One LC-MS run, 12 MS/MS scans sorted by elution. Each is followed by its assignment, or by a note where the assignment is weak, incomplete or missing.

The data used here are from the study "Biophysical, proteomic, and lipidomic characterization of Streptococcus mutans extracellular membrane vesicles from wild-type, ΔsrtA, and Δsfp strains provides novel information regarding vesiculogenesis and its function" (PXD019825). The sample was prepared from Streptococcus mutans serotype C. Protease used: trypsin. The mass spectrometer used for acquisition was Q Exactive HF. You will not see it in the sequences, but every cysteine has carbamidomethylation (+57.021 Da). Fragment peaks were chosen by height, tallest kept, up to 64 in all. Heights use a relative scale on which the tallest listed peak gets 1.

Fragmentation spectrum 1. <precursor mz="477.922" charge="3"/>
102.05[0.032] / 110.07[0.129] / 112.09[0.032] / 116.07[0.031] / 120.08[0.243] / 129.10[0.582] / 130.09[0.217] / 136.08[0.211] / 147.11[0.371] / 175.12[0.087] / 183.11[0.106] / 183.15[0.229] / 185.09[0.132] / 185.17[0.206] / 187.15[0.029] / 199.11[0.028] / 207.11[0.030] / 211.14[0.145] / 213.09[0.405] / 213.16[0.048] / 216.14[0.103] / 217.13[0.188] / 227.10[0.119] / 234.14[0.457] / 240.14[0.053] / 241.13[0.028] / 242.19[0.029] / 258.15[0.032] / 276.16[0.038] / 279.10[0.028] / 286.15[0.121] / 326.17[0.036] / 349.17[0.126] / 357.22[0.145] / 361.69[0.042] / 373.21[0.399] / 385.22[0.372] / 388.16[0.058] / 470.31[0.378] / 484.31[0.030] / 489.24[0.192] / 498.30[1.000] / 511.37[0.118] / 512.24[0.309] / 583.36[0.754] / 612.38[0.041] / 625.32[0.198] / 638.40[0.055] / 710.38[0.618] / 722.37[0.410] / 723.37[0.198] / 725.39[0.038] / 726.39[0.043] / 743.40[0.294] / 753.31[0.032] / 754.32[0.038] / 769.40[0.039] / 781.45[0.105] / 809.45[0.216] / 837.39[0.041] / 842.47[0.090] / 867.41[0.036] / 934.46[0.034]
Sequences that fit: {"REVLPDPLYN(+0.98)SK": "99%"}
Modifications: deamidation on N10
Protein: Small ribosomal subunit protein uS7 (rpsG, Q8DVV5)
Protein positions: 10-21
Organism: Streptococcus mutans
Stretches of unproven order: R1-E2
Annotated peaks: imm. E 102.05; imm. R-NH3 112.09; y1-H2O 129.10; y1-NH3 130.09; imm. Y 136.08; y1 147.11; int LP-CO 183.15; int PD-CO 185.09; int VL-CO 185.17; int LP 211.14; int PD 213.09; int VL 213.16; y2-H2O 216.14; y2 234.14; int YN(+0.98) 279.10; b2 286.15; int LPD 326.17; y3 349.17; a3 357.22; y6++ 361.69; b3 385.22; a4 470.31; int DPLY 489.24; b4 498.30; y4 512.24; y5 625.32; b6 710.38; y6 722.37; y7 837.39; y8 934.46

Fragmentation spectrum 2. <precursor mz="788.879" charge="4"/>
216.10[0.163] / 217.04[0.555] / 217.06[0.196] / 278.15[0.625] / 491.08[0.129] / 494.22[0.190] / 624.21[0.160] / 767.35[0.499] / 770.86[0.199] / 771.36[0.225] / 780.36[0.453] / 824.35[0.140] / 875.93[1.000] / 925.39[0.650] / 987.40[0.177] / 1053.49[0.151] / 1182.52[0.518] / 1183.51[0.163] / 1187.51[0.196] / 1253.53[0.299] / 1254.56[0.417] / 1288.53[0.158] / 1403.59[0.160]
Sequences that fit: {"LTNNNDEETKELPLSSLAEKTNSESEMK with an M+1 precursor": "75%", "LTNNN(+0.98)DEETKELPLSSLAEKTNSESEMK": "5%"}
Annotated peaks (top candidate): int TN 216.10; y2 278.15; y4 494.22; y14++ 770.86; y14++ isotope 771.36; y7 824.35; y16++ 875.93; y8 925.39; y9 1053.49; y10 1182.52

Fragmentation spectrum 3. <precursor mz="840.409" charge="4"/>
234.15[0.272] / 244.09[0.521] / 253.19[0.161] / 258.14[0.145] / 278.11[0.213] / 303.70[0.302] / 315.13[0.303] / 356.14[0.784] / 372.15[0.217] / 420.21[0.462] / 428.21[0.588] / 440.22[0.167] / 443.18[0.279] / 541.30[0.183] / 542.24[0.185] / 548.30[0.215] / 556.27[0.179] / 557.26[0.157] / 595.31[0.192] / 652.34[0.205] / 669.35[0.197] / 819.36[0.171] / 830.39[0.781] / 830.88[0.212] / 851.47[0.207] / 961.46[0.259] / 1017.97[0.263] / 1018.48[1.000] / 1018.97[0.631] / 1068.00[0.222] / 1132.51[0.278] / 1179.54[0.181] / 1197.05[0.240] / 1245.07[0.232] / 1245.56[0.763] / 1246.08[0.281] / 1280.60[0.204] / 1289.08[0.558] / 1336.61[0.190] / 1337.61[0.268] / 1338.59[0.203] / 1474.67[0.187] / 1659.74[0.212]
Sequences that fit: {"LAINEAGISPEEVNYVNAHGTSTQAN(+0.98)EKGESK": "60%", "LAINEAGISPEEVNYVNAHGTSTQ(+0.98)ANEKGESK": "35%"}
Protein: 3-oxoacyl-[acyl-carrier-protein] synthase 2 (fabF, A0AAX1K2D4)
Protein positions: 285-316
Organism: Streptococcus mutans
Annotated peaks (top candidate): y2 234.15; int NE 244.09; int EK 258.14; int NY 278.11; int NEA 315.13; int PEE 356.14; int NEAG 372.15; y4 420.21; int AINE 428.21; int SPEE 443.18; b5 541.30; y5 548.30; b6-NH3 595.31; b7-NH3 652.34; b7 669.35; y16++ 830.39; b9-H2O 851.47; y18++ 961.46; y19++ 1018.48; y20++ 1068.00; y21++ 1132.51; y11 1179.54; y22++ 1197.05; y23++ 1245.56; y12 1280.60; y24++ 1289.08; y25-H2O++ 1336.61; y13 1337.61; y14 1474.67; y16 1659.74

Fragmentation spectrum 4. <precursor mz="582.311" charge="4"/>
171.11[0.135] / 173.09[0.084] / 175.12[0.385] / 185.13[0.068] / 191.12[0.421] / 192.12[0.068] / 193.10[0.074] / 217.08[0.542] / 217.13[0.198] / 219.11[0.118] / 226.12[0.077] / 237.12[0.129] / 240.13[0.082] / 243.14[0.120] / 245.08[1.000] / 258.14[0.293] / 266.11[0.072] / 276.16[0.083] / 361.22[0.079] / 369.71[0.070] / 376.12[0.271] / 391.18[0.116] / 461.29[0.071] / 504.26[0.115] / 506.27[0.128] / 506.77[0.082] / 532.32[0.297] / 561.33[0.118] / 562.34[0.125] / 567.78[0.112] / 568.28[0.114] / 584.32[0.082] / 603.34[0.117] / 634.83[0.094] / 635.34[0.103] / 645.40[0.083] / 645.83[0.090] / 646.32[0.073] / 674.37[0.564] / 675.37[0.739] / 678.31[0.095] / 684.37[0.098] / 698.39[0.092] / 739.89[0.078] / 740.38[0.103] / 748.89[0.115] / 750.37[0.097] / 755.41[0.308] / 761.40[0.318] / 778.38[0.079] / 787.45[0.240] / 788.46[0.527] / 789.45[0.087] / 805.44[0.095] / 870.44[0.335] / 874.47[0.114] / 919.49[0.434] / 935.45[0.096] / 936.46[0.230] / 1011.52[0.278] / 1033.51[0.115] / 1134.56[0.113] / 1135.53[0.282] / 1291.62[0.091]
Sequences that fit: {"AFGIAEQLEVGTVHINN(+0.98)KTQR": "60%", "AFGIAEQLEVGTVHIN(+0.98)NKTQR": "35%"}
Protein: NADP-dependent glyceraldehyde-3-phosphate dehydrogenase (gapN, Q59931)
Protein positions: 417-437
Organism: Streptococcus mutans
Annotated peaks (top candidate): y1 175.12; a2 191.12; b2 219.11; int VGT-H2O 240.13; int VGT 258.14; y8++ 506.27; y4 532.32; y11++ 634.83; y11++ isotope 635.34; y12-H2O++ 675.37; y12++ 684.37; y13-H2O++ 739.89; y13-NH3++ 740.38; y13++ 748.89; y6 761.40; y14++ 805.44; y7 874.47; y8 1011.52

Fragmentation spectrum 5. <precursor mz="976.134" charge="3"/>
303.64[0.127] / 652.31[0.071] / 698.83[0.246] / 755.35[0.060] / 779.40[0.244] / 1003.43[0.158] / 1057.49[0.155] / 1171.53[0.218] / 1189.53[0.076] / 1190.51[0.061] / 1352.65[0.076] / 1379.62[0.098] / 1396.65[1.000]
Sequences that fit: {"KGTGPGAEM(+15.99)TGWLNLPQNYDKEEFAR with an M+1 precursor": "55%"}
Annotated peaks: y11++ 698.83; y6 779.40; y8 1057.49; y9 1171.53; b12 1189.53; b14-CH4SO 1352.65; y11-NH3 1379.62; y11 1396.65

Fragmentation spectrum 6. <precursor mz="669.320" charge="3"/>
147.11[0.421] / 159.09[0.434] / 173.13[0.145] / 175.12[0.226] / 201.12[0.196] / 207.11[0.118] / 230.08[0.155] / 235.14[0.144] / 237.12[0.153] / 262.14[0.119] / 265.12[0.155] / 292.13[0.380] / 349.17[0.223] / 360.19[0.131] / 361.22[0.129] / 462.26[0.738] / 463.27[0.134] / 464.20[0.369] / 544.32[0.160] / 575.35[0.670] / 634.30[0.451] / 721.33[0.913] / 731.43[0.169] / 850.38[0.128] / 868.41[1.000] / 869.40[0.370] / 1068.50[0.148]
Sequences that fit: {"YQKTEWTSIFSGLDSDK with an M+1 precursor": "98%"}
Modifications: none
Stretches of unproven order: Y1-Q2, K3-T7, S8-I9, G12-L13
Annotated peaks: y1 147.11; imm. W 159.09; int SI-CO 173.13; int SI 201.12; y2 262.14; b2 292.13; y3 349.17; y4 464.20; y6 634.30; y7 721.33; y8-H2O 850.38; y8 868.41; y10 1068.50

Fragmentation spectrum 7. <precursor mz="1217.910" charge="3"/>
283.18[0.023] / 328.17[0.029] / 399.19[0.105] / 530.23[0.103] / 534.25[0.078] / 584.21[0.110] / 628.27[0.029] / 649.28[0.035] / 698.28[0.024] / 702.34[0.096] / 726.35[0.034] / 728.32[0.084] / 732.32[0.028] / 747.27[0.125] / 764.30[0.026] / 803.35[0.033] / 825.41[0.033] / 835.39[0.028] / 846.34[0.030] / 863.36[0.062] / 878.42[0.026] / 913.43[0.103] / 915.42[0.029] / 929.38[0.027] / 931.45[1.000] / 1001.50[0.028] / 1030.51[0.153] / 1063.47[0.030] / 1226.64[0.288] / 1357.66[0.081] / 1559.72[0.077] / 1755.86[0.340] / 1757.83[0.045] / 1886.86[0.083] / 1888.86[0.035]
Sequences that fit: {"MSGPNNYVTVGATSATNVMPVSDMPVVPGKDNTDGK with an M+1 precursor": "85%"}
Modifications: none
Protein: Surface protein adhesin (spaP, C9E3B4)
Protein positions: 776-811
Organism: Streptococcus mutans
Stretches of unproven order: M1-Y7, T9-V10, G11-V18, P20-V21, S22-D23, P25-V26, P28-K30, N32-K36
Annotated peaks: int PGK 283.18; int PVSD 399.19; int PVSDM 530.23; y5 534.25; b6-NH3 584.21; y6 649.28; b7-NH3 747.27; b7 764.30; b8-NH3 846.34; b8 863.36; y17++ 878.42; y9-H2O 913.43; y9 931.45; y10 1030.51; b10 1063.47; y12 1226.64; y13 1357.66; y15 1559.72; y17 1755.86; y18 1886.86

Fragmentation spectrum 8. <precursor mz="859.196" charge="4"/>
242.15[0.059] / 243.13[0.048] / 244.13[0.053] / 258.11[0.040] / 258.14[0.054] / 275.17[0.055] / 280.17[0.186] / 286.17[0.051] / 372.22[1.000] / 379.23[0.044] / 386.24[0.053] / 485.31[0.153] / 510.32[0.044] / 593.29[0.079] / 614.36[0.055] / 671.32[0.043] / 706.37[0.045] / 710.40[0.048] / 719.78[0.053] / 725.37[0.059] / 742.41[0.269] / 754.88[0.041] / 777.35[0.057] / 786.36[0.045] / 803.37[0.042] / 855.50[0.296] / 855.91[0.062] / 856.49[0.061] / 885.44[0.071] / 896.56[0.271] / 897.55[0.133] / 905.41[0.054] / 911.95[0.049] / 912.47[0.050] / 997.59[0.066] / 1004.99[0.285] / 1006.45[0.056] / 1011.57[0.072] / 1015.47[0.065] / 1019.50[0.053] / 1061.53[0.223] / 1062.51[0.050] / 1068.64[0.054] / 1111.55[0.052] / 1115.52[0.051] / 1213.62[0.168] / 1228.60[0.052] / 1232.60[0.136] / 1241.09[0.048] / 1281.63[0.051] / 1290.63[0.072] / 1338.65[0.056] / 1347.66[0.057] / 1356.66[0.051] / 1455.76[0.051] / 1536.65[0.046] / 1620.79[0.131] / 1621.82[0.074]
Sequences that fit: {"KDPSTAADVFSLPHDQLGQ(+0.98)LVDSGVIQEIPQK": "50%", "KDPSTAADVFSLPHDQ(+0.98)LGQLVDSGVIQEIPQK": "35%", "KDPSTAADVFSLPHDQLGQLVDSGVIQEIPQK with an M+1 precursor": "5%"}
Protein: Maltose/maltodextrin ABC transporter, sugar-binding protein MalX (malX, Q8DT28)
Protein positions: 82-113
Organism: Streptococcus mutans
Annotated peaks (top candidate): int QL 242.15; int Q(+0.98)L 243.13; b2 244.13; int QE 258.11; y2-NH3 258.14; y2 275.17; y3 372.22; y4 485.31; y5 614.36; b7 671.32; y6-NH3 725.37; y6 742.41; b8 786.36; y7 855.50; b9 885.44; b17++ 911.95; b19++ 1004.99; y9 1011.57; b10-NH3 1015.47; b20++ 1061.53; y11 1213.62; b12 1232.60; b25-NH3++ 1281.63

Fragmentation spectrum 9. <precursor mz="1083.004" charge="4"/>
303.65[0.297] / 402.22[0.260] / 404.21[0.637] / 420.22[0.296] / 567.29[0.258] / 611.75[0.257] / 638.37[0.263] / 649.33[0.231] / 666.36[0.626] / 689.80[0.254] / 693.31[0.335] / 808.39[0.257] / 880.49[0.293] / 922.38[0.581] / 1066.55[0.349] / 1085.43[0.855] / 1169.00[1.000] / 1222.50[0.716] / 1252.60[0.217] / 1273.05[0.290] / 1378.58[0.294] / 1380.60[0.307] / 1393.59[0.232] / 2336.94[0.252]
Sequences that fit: {"KYQFVTIADWYQAAVAHPEIWTESDGVHYNDSSDEGAK with an M+1 precursor": "75%", "KYQFVTIADWYQ(+0.98)AAVAHPEIWTESDGVHYNDSSDEGAK": "15%"}
Protein: Acetyltransferase (IGS65_007985, A0AAX1K1P1)
Protein positions: 535-572
Organism: Streptococcus mutans
Annotated peaks (top candidate): b3-H2O 402.22; y4 404.21; b3 420.22; b4 567.29; y11++ 611.75; a5 638.37; b5-NH3 649.33; b5 666.36; y13++ 689.80; y7 693.31; b7 880.49; y9 922.38; b9 1066.55; y10 1085.43; y11 1222.50; y13 1378.58

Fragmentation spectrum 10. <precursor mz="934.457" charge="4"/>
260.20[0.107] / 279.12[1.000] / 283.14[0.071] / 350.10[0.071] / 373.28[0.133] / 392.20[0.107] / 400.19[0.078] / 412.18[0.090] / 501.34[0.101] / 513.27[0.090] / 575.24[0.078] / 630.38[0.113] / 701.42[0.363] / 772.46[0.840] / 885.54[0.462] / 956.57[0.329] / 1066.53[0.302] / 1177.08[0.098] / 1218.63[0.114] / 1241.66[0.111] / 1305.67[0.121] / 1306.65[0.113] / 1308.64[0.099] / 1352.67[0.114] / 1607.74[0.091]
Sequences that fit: {"FMLPNAEYLIHQPMGGTGGGTQQSDM(+15.99)AIAAEQLLK with an M+1 precursor": "80%", "FMLPN(+0.98)AEYLIHQPMGGTGGGTQQSDM(+15.99)AIAAEQLLK": "5%"}
Protein: ATP-dependent Clp protease proteolytic subunit (clpP, Q8DST7)
Protein positions: 111-145
Organism: Streptococcus mutans
Annotated peaks (top candidate): y2 260.20; b2 279.12; int PNA 283.14; int SDM(+15.99) 350.10; y3 373.28; b3 392.20; int AAEQ 400.19; int PNAE 412.18; y4 501.34; int PNAEY 575.24; y5 630.38; y6 701.42; y7 772.46; y8 885.54; y9 956.57; y11 1218.63; y12 1305.67

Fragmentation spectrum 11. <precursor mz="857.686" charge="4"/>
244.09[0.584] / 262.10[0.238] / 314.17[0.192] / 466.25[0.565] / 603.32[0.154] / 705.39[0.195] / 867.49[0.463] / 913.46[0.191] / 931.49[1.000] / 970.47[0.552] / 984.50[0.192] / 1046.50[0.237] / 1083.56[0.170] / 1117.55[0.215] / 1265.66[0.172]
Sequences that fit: {"QKAVDTLGEEAAAVFDAHLMVLADPEM(+15.99)IGQIK with an M+1 precursor": "60%"}
Annotated peaks: y8++ 466.25; y6 705.39; y8-CH4SO 867.49; y8-H2O 913.46; y8 931.49; y9 1046.50; y10 1117.55

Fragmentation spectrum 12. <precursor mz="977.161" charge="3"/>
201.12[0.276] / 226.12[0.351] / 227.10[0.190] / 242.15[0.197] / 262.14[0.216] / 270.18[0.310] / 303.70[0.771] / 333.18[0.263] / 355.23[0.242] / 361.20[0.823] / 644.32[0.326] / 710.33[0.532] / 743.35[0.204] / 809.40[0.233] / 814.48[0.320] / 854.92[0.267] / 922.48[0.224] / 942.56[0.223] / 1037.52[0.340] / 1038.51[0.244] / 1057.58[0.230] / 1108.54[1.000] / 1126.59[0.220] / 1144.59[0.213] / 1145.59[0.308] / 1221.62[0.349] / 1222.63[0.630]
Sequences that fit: {"KAPQILYAGN(+0.98)SISSNYLADLVDYVADK": "70%", "KAPQ(+0.98)ILYAGNSISSNYLADLVDYVADK": "10%"}
Annotated peaks (top candidate): int PQ 226.12; int QI 242.15; y2 262.14; y3 333.18; int QIL 355.23; y6 710.33; y7 809.40; b7 814.48; b16++ 854.92; y8 922.48; y9 1037.52; b10 1057.58; y10 1108.54; b11-H2O 1126.59; b11 1144.59; y11 1221.62